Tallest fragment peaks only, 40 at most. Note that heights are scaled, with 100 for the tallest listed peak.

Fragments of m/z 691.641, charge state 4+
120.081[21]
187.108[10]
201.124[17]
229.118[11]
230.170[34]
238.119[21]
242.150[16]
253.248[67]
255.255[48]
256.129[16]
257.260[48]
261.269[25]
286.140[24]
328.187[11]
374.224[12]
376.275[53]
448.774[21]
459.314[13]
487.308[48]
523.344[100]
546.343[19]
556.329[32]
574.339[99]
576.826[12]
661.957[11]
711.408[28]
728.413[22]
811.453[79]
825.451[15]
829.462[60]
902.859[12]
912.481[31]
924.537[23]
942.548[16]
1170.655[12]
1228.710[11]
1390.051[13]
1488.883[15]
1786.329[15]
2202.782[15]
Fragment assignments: 376.275 [y1], 523.344 [y2], 711.408 [y4], 825.451 [y5], 912.481 [y6], 374.224 [b2], 487.308 [b3], 574.339 [b4], 728.413 [b6], 829.462 [b7], 942.548 [b8], 1170.655 [b10], 556.329 [b4-18], 811.453 [b7-18], 924.537 [b8-18], 459.314 [a3], 546.343 [a4], 201.124 [internal LS], 229.118 [internal LD], 238.119 [internal PGT-18], 242.150 [internal LGA], 256.129 [internal PGT], 286.140 [internal DLG], 328.187 [internal LDV], 120.081 [imm(F)], 230.170 [tag ion]
Best candidate: [TMT6plex]-SGLSPGTLLDVLDLGAISNGMFK[TMT6plex]
Reliability: 0.99
Molecular formula: C118[13C]8H209N27[15N]2O37S
Monoisotopic mass: 2762.5294 Da
Intensity explained: 72%
Cleavages seen: 12 of 22
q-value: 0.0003
Protein match: Oxidoreductase glyr1 (KIW84_045388, A0A9D5AX55)
Order not shown by the fragments: S1-G2, P5-G6, L9-D10, V11-I17, G20-M21

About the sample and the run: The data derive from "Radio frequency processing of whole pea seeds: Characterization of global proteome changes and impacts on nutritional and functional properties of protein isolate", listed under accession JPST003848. Sample source (organism): Lathyrus oleraceus subsp. oleraceus. For digestion, trypsin was used. MS instrument: Q Exactive.